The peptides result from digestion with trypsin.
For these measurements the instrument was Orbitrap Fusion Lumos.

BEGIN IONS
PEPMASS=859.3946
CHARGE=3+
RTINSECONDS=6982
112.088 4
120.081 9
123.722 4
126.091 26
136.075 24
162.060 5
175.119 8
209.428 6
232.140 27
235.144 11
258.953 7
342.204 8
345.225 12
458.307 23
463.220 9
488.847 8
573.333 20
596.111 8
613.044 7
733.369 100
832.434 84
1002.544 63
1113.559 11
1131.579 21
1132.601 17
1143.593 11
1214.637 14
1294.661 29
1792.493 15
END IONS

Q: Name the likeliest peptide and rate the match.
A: VYQDM(+15.99)GLSDQEYEK(+42.01)VC(+57.02)DILGR (90%)

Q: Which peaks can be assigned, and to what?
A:
y6: 733.37
y7: 832.43
y8: 1002.54
y10: 1294.66
y2: 232.14
Imm-K(ac)-NH3: 126.09
Imm-Y: 136.08
y4: 458.31
y9: 1131.58
y5: 573.33
y3: 345.23
a2: 235.14
y9-H2O: 1113.56
internal YEK(+42.01): 463.22
y1: 175.12
internal DIL: 342.20
Imm-R-NH3: 112.09

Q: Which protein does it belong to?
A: Phosphoribosylformylglycinamidine synthase subunit PurL (purL, P65900), residues 17 to 37.